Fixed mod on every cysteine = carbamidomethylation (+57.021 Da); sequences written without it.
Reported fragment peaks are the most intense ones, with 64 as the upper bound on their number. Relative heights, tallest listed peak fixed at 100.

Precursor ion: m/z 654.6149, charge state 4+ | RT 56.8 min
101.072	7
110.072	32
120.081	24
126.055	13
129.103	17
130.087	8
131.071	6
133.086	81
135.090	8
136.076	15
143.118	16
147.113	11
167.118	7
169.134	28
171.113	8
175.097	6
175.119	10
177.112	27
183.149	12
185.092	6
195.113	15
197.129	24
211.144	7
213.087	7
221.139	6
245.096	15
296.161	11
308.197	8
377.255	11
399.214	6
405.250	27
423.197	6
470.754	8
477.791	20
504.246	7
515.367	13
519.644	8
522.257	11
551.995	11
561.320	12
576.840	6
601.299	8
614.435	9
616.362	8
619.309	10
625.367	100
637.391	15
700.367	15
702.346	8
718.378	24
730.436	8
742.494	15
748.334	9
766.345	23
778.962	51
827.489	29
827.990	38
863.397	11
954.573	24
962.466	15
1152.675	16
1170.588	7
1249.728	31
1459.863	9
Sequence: VPPPPETPM(+15.99)PPPLPPTPDQVIVRK
Confidence in the match: high, 99%
PTMs: oxidation on M9; Elemental formula: C121H195N29O33S; Explained intensity: 64%; Cleavages seen: 12 of 23; Protein match: Splicing factor 3A subunit 1 (SF3A1, Q15459)
Fragment assignments:
mz,ion
625.367,y11++
778.962,y14++
827.990,y15++ 13C
1249.728,y11
827.489,y15++
169.134,a2
405.250,internal PPPL
197.129,b2
954.573,y8
718.378,b7
477.791,y8++
129.103,y1-H2O
1152.675,y10
962.466,b9
742.494,y6
245.096,internal PM(+15.99)
700.367,b7-H2O
195.113,internal PP
515.367,y4
183.149,internal PL-CO
551.995,y15+++
147.113,y1
296.161,internal PPT
522.257,internal PPPET
619.309,internal PPPPET
614.435,y5
1459.863,y13
616.362,y11-H2O++
519.644,y14+++
130.087,y1-NH3
730.436,y13++
308.197,internal PPL
211.144,internal PL
213.087,internal PD
101.072,imm Q
167.118,internal PP-CO
576.840,y10++
185.092,internal PD-CO

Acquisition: Source organism: Homo sapiens. The proteins underwent trypsin digestion. MS2 fragmentation method: HCD.